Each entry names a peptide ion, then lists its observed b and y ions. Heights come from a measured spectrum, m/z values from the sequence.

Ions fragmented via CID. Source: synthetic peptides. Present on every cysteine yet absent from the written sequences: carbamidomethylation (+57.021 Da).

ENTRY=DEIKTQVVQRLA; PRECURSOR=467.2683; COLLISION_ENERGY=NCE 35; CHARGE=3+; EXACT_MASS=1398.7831
|#|mz|rel_int|label|
|:-:|:-:|:-:|:-:|
|1|244.153|2|y4++|
|2|293.687|12|y5++|
|3|343.221|3|y6++|
|4|358.161|7|b3|
|5|359.240|7|y3|
|6|407.719|19|b7++|
|7|457.775|17|y8++|
|8|487.299|49|y4|
|9|521.282|2|b9++|
|10|521.822|10|y9++|
|11|578.364|7|y10++|
|12|586.367|100|y5|
|13|587.304|73|b5|
|14|599.333|10|b10++|
|15|642.885|1|y11++|
|16|655.875|11|b11++|
|17|685.436|5|y6|
|18|715.362|8|b6|
|19|814.430|17|b7|
|20|914.542|1|y8|

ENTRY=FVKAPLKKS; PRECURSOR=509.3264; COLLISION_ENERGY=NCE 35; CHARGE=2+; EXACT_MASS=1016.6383
|#|mz|rel_int|label|
|:-:|:-:|:-:|:-:|
|1|234.145|12|y2|
|2|247.144|6|b2|
|3|272.168|1|b5++|
|4|362.240|3|y3|
|5|375.239|6|b3|
|6|386.258|34|y7++|
|7|392.758|6|b7++|
|8|435.792|15|y8++|
|9|446.276|25|b4|
|10|456.805|100|b8++|
|11|475.324|3|y4|
|12|543.329|1|b5|
|13|572.377|36|y5|
|14|643.414|28|y6|
|15|656.413|15|b6|
|16|771.509|31|y7|
|17|784.508|36|b7|
|18|870.577|1|y8|
|19|912.603|3|b8|

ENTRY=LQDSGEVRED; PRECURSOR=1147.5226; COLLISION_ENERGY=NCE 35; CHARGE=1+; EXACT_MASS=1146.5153
|#|mz|rel_int|label|
|:-:|:-:|:-:|:-:|
|1|419.188|1|y3|
|2|518.257|18|y4|
|3|630.273|3|b6|
|4|704.321|1|y6|
|5|791.353|100|y7|
|6|885.442|10|b8|
|7|906.380|13|y8|
|8|1014.485|20|b9|

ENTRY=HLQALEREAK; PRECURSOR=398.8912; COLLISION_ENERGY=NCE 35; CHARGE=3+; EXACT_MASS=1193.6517
|#|mz|rel_int|label|
|:-:|:-:|:-:|:-:|
|1|147.113|5|y1|
|2|218.150|29|y2|
|3|225.627|1|b4++|
|4|251.150|14|b2|
|5|252.150|6|y4++|
|6|347.193|1|y3|
|7|373.214|4|y6++|
|8|379.209|5|b3|
|9|408.732|2|y7++|
|10|424.741|5|b7++|
|11|450.246|11|b4|
|12|472.762|8|y8++|
|13|489.262|100|b8++|
|14|503.294|3|y4|
|15|524.780|25|b9++|
|16|529.304|27|y9++|
|17|563.330|3|b5|
|18|632.336|4|y5|
|19|692.373|2|b6|
|20|745.420|1|y6|
|21|816.457|2|y7|